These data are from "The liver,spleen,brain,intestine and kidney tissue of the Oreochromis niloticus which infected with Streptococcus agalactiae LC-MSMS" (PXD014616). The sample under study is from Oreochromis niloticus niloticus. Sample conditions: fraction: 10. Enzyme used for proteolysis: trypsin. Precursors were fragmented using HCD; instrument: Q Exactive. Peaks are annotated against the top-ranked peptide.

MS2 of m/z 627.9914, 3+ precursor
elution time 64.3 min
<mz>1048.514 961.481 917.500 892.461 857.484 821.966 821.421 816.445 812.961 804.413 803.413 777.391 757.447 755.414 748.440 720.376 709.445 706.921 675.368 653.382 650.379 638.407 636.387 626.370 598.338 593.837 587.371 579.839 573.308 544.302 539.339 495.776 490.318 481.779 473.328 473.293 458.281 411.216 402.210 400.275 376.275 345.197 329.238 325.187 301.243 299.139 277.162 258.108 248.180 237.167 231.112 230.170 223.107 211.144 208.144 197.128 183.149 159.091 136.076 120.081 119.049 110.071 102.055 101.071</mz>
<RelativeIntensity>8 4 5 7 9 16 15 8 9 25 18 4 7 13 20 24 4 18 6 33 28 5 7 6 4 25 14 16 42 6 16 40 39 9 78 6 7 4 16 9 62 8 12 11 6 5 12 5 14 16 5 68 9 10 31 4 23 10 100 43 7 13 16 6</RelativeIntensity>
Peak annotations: 120.081 -> imm. F; 136.076 -> imm. Y; 230.170 -> intact tag; 345.197 -> b1; 376.275 -> y1; 458.281 -> b2; 473.293 -> y2-NH3; 490.318 -> y2; 573.308 -> b3; 653.382 -> y3; 720.376 -> b4; 803.413 -> b5-H2O; 816.445 -> y4; 821.421 -> b5; 892.461 -> b6; 961.481 -> b7-H2O; 1048.514 -> b8-H2O
Proposed peptide: (tmt)-DIDFTASSYYNK(tmt)
Estimated confidence: confident, 99%
Elemental formula: C80[13C]8H130N16[15N]2O27
Calculated mass: 1880.9562 Da
Backbone bonds with an ion: 10 of 11
Species: Oreochromis niloticus
Precursor neutral mass: 1880.952 Da